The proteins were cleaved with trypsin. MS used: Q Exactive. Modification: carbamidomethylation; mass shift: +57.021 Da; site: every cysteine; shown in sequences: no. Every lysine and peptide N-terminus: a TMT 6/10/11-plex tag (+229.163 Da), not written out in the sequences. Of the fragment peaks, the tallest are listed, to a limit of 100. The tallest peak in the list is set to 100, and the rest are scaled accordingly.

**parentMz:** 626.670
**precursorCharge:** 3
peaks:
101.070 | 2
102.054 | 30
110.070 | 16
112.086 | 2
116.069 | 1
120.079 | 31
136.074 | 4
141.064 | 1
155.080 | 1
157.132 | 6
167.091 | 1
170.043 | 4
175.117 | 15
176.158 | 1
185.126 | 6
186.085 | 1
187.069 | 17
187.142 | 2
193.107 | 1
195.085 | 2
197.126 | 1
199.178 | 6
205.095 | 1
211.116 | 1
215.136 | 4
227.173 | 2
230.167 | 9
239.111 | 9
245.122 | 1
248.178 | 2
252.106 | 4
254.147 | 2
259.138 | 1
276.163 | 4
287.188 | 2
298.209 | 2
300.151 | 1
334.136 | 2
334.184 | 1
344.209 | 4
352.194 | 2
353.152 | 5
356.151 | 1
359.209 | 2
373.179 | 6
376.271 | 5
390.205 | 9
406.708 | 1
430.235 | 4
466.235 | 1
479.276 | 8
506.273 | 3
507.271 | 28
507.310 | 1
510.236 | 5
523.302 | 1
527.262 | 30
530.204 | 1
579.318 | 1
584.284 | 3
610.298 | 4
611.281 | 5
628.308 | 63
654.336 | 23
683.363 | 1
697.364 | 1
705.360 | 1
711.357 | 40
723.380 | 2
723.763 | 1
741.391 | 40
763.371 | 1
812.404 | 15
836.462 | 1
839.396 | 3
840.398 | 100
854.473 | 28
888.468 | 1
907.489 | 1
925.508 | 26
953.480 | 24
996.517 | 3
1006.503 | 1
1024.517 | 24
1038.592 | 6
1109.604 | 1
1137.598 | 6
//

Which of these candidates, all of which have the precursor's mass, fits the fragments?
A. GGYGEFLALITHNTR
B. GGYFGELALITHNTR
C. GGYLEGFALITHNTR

Selected: B, GGYFGELALITHNTR. Per candidate, the matched b and y ions number 16 for A, 18 for B and 14 for C.

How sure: 99%
Fragment annotation: [(102.054, "imm E"), (110.070, "imm H"), (112.086, "imm R-NH3"), (120.079, "imm F"), (136.074, "imm Y"), (157.132, "LA-CO internal"), (175.117, "y1"), (185.126, "LA internal"), (187.069, "GE internal"), (187.142, "IT-CO internal"), (197.126, "IT-H2O internal"), (199.178, "LI-CO internal"), (205.095, "FG internal"), (211.116, "TH-CO internal"), (215.136, "IT internal"), (227.173, "LI internal"), (230.167, "tag ion"), (239.111, "TH internal"), (252.106, "HN internal"), (259.138, "y2-NH3"), (276.163, "y2"), (287.188, "b1"), (298.209, "LAL internal"), (300.151, "GEL internal"), (334.136, "FGE internal"), (334.184, "ITH-H2O internal"), (344.209, "b2"), (352.194, "ITH internal"), (353.152, "THN internal"), (373.179, "y3-NH3"), (390.205, "y3"), (466.235, "ITHN internal"), (479.276, "a3"), (507.271, "b3"), (510.236, "y4-NH3"), (527.262, "y4"), (610.298, "y5-H2O"), (611.281, "y5-NH3"), (628.308, "y5"), (654.336, "b4"), (683.363, "a5"), (711.357, "b5"), (723.380, "y6-H2O"), (741.391, "y6"), (812.404, "a6"), (836.462, "y7-H2O"), (840.398, "b6"), (854.473, "y7"), (925.508, "y8"), (953.480, "b7"), (996.517, "a8"), (1006.503, "b8-H2O"), (1024.517, "b8"), (1038.592, "y9"), (1109.604, "a9"), (1137.598, "b9")]